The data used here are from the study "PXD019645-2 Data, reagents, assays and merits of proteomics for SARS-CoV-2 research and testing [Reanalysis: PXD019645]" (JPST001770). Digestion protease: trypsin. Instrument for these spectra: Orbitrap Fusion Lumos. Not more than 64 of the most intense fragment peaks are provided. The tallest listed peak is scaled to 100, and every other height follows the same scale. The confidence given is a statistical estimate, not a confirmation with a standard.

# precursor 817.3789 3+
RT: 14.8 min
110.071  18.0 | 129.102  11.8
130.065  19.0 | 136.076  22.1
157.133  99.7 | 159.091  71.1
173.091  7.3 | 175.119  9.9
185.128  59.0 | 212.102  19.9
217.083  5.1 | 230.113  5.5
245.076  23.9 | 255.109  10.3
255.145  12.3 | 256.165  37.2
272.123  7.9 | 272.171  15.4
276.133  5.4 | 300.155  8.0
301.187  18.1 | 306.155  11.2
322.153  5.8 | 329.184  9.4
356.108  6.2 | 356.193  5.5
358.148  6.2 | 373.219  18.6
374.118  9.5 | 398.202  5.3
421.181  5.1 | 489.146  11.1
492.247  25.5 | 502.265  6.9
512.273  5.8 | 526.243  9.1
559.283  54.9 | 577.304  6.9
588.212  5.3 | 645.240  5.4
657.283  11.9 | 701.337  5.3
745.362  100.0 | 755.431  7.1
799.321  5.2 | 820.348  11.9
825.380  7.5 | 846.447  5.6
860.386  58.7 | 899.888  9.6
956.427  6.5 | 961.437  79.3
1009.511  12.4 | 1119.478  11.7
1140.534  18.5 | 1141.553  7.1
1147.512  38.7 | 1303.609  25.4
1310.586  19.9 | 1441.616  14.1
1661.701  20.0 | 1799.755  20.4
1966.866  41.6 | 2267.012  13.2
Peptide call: AIALDPAHGYMYWTDWGETPR
Probability: 99%
Other possibilities: none found
PTMs: none
Chemical formula: C113H156N28O32S
Calculated mass: 2449.1161 Da
Share of listed intensity explained: 73%
Precursor neutral mass: 2449.115 Da
Stretches of unproven order: A1-I2, L4-D5, P6-A7
Matched peaks: 745.362 = y6, 157.133 = a2, 961.437 = y8, 159.091 = imm. W, 185.128 = b2, 860.386 = y7, 559.283 = y5, 1966.866 = y16, 1147.512 = y9, 256.165 = b3, 1303.609 = b12, 136.076 = imm. Y, 1661.701 = y13, 1310.586 = y10, 373.219 = y3, 110.071 = imm. H, 272.171 = y2, 1441.616 = y11, 1009.511 = b10, 255.145 = y2-NH3, 657.283 = internal PAHGYM, 306.155 = internal PAH, 175.119 = y1, 899.888 = y14 2+, 526.243 = internal PAHGY, 300.155 = internal ALD, 502.265 = y4, 358.148 = internal HGY, 846.447 = b9, 356.193 = y3-NH3, 217.083 = internal TD, 421.181 = internal DPAH